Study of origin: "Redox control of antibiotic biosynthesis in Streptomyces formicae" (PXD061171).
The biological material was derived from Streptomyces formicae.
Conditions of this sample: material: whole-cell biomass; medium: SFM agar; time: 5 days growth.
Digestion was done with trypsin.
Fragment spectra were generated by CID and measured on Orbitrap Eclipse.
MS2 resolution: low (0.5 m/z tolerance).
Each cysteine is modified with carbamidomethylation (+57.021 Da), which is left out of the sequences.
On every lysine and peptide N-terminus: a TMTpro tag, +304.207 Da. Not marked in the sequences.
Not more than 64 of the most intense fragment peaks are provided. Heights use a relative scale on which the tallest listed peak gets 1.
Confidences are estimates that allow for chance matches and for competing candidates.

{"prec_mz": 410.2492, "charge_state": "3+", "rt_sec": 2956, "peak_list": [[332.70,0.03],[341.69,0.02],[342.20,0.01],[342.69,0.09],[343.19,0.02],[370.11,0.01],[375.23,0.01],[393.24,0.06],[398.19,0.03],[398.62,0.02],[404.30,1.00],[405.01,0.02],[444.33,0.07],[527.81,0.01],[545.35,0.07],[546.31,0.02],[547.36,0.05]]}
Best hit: LEHTGLVR
Probability correct: 99%
PTMs: only the fixed ones; Formula: C48[13C]7H94N14[15N]2O15; Theoretical neutral mass: 1227.7260 Da; Precursor error: -0.2 ppm; Explained intensity: 90%; Bond coverage: 3 of 7; Protein match: Transcriptional regulator, GntR family (KY5_7941, A0A291QMM7); Residues: 58-65; Taxon: Streptomyces formicae; Order not shown by the fragments: L1-E2, G5-R8
Peak identities: 341.69 -> y_6++; 342.69 -> b_3++; 393.24 -> b_4++; 404.30 -> precursor-H2O+++; 444.33 -> y_4; 545.35 -> y_5; 546.31 -> y_5 M+1; 547.36 -> b_2